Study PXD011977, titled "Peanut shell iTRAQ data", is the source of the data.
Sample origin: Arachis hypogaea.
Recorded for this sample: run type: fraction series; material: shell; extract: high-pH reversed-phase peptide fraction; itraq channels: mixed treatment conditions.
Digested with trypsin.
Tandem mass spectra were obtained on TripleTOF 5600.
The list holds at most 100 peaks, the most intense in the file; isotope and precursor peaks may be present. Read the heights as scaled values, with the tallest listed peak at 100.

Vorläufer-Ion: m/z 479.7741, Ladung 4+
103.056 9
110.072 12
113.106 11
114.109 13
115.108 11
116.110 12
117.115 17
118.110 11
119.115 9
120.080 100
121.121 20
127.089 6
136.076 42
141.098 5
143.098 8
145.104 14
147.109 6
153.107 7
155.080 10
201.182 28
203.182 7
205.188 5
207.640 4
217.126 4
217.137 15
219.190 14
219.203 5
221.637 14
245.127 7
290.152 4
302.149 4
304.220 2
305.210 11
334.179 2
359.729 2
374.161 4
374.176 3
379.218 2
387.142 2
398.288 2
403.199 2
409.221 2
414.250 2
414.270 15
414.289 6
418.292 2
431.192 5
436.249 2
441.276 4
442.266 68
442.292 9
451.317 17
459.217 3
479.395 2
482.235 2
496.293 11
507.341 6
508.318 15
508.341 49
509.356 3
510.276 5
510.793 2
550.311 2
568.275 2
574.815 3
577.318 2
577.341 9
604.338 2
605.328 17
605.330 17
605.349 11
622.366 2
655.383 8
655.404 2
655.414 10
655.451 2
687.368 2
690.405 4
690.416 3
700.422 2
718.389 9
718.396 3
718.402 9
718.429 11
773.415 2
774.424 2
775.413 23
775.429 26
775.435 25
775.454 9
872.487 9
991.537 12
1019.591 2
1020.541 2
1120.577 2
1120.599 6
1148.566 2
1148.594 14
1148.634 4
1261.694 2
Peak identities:
110.072 → Imm-H
113.106 → tag reporter
114.109 → tag reporter
115.108 → tag reporter
116.110 → tag reporter
117.115 → tag reporter
118.110 → tag reporter
119.115 → tag reporter
121.121 → tag reporter
136.076 → Imm-Y
155.080 → int GP
217.137 → int PF-28
221.637 → b1^2
245.127 → int PF
302.149 → int GPF
305.210 → intact tag
334.179 → int YLG
379.218 → b4-18^2
414.270 → a1
431.192 → int GPFE
442.266 → b1
451.317 → y1
508.341 → y2
510.276 → b6^2
574.815 → b7^2
577.341 → a2
605.330 → b2
655.404 → y3
690.416 → a3
700.422 → b3-18
718.429 → b3
775.435 → b4
872.487 → b5
1019.591 → b6
1120.599 → a7
1148.594 → b7
1261.694 → b8
Putative peptide: (itraq8)-HYLGPFELFGK(itraq8)
Confidence: confident
Chemical formula: C79[13C]14H138N20[15N]2O21; Share of listed intensity explained: 50%; Bond coverage: 10 of 10; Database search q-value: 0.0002; Precursor neutral mass: 1915.067 Da